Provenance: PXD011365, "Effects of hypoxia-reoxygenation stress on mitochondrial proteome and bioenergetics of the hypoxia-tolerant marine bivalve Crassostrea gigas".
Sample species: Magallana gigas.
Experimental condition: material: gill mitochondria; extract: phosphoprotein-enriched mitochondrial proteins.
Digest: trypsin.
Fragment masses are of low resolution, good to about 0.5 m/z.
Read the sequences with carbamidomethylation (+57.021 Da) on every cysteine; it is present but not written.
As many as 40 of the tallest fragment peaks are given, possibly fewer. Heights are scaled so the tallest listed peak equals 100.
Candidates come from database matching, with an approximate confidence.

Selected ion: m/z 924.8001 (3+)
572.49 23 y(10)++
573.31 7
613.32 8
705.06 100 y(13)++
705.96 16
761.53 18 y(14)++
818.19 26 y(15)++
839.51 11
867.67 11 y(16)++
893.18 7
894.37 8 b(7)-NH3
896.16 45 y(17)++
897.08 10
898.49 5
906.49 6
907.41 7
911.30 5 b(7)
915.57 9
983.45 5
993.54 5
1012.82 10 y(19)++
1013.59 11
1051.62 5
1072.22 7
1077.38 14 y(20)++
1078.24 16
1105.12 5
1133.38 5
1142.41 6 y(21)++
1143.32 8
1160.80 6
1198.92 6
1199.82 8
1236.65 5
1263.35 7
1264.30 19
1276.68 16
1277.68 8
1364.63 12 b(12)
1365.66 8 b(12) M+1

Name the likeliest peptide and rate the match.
{"FVENEEYAGVIIPPAPPKPDFEASR": "99%"}

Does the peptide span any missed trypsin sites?
None present.

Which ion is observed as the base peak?
m/z 705.06 = y(13)++; the last 13 residues (PPAPPKPDFEASR), charge 2+.